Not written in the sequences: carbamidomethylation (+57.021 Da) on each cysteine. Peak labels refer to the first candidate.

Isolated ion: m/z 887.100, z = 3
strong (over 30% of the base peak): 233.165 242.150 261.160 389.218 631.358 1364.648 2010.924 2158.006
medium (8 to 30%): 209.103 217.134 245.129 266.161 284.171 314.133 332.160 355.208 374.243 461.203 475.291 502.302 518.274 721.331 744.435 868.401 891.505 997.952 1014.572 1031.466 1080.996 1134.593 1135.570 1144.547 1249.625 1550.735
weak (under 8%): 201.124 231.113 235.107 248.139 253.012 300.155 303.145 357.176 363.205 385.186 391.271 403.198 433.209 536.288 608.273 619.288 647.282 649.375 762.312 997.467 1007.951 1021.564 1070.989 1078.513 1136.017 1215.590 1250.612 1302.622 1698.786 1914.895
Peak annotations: 261.160 -> b2+, 2010.924 -> y16+, 233.165 -> a2+, 2158.006 -> y17+, 1364.648 -> y11+, 631.358 -> y5+, 242.150 -> internal-LQ, 389.218 -> internal-FLQ, 891.505 -> y7+, 518.274 -> y4+, 314.133 -> internal-PTD, 284.171 -> y2+, 1550.735 -> y12+, 461.203 -> internal-FPTD, 355.208 -> y3+, 744.435 -> y6+, 1249.625 -> y10+, 245.129 -> internal-FP, 502.302 -> b4+, 217.134 -> internal-FP-CO, 374.243 -> b3+, 1134.593 -> y9+, 266.161 -> y2-H2O+, 209.103 -> internal-AH, 762.312 -> internal-PTDFWD, 1070.989 -> y17-NH3++, 536.288 -> internal-FLQF, 649.375 -> b5+, 647.282 -> internal-PTDFW, 235.107 -> internal-YA
Match: IFLQFPTDFWDDNEFILYAHK
Posterior probability: 0.99
Chemical formula: C130H175N27O34 | Intensity explained: 77% | Bonds covered: 14 of 20 | Taxon: Nematostella vectensis | Precursor neutral mass: 2658.278 Da | Order not shown by the fragments: I1-F2, P6-F9, N13-E14, H20-K21

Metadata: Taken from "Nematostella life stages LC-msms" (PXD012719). Organism: Nematostella vectensis. The digest was prepared with trypsin. What were the spectra measured on? Q Exactive. Peaks come from MaxQuant's processed lists, in which most multiply charged fragments are given as 1+.